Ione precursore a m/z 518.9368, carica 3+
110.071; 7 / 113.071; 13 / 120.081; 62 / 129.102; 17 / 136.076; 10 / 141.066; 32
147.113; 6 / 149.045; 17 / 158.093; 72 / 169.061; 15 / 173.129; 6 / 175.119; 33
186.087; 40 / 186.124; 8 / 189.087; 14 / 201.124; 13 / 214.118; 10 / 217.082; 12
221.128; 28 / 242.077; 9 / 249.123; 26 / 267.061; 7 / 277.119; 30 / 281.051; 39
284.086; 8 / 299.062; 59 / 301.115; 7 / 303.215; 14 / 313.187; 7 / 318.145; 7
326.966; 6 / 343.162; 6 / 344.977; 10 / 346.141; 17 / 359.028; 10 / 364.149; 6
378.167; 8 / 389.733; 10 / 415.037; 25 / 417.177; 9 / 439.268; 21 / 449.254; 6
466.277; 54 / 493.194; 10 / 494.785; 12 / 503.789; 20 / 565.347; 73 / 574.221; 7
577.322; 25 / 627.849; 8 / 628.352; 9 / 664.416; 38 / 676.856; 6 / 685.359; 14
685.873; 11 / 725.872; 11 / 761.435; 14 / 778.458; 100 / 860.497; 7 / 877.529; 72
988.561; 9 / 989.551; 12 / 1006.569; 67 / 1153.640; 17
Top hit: NADTFEVNVVYKR [firm]
Chemical formula: C69H107N19O22 | Calculated mass: 1553.7838 Da | Intensity explained: 76% | Bonds covered: 11 of 12 | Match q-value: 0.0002 | Protein match: Ribosome hibernation promoting factor (raiA, B0MGZ9) | Position in protein: 152-164 | Order not fixed by the main ion series: N1-A2
Annotated peaks: 120.081 is imm F, 136.076 is imm Y, 158.093 is a2+, 169.061 is b2-NH3+, 175.119 is y1+, 186.087 is b2+, 186.124 is internal-VN-CO, 189.087 is internal-DT-CO, 214.118 is internal-VN, 217.082 is internal-DT, 221.128 is internal-TF-CO, 249.123 is internal-TF, 277.119 is internal-FE, 284.086 is b3-NH3+, 301.115 is b3+, 303.215 is y2+, 313.187 is internal-VNV, 343.162 is internal-EVN, 346.141 is internal-DTF-H2O, 364.149 is internal-DTF, 378.167 is internal-TFE, 389.733 is y6++, 439.268 is y7++, 449.254 is y3-NH3+, 466.277 is y3+, 493.194 is internal-DTFE, 494.785 is y8-H2O++, 503.789 is y8++, 565.347 is y4+, 577.322 is y9++, 627.849 is y10++, 628.352 is y10++ M+1, 664.416 is y5+, 685.359 is y11++, 761.435 is y6-NH3+, 778.458 is y6+, 860.497 is y7-NH3+, 877.529 is y7+, 988.561 is y8-H2O+, 989.551 is y8-NH3+, 1006.569 is y8+, 1153.640 is y9+

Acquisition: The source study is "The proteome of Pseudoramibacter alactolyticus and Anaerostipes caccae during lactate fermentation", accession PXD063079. Species listed for the study: Anaerostipes caccae and Pseudoramibacter alactolyticus. The sample: material: cells; time: mid-exponential phase. The proteins underwent trypsin digestion. Acquisition details: instrument Q Exactive, fragmentation HCD.